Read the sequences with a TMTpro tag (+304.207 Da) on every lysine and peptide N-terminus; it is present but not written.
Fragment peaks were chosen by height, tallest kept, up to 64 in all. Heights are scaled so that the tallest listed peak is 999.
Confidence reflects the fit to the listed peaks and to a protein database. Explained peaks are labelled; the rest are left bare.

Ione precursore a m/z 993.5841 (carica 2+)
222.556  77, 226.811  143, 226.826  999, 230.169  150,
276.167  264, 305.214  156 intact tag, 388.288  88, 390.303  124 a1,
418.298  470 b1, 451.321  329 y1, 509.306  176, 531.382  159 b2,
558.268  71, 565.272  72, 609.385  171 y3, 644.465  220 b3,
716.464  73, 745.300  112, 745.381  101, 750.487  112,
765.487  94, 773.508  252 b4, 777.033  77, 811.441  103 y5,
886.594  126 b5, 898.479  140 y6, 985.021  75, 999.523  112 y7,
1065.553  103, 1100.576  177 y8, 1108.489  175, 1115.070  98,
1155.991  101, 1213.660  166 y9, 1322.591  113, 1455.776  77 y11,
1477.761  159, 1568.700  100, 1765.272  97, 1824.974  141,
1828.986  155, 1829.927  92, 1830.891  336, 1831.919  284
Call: ILLELTTSSDSAK
Reliability: confident, 99%
Alternatives: -
Modified residues: only the fixed ones
Chemical formula: C75[13C]14H154N16[15N]4O29
Monoisotopic mass: 1985.1542 Da
Mass error: -0.3 ppm
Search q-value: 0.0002
Source protein: PhnB-like domain-containing protein (Bd1884, Q6MLW9)
Precursor neutral mass: 1985.154 Da

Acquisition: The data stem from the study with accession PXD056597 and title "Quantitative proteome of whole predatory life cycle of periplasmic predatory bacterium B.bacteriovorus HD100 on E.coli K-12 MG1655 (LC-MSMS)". Sampled organism(s): Bdellovibrio bacteriovorus HD100. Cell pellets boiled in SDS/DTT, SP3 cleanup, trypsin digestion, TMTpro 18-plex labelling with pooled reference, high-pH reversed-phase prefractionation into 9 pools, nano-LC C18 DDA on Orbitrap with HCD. The sample: strain: HD100 and K-12 MG1655; material: cell pellet; genotype: wild type; medium: Ca/HEPES buffer. The protein sample was treated with trypsin for digestion. Instrument = Orbitrap Fusion Lumos.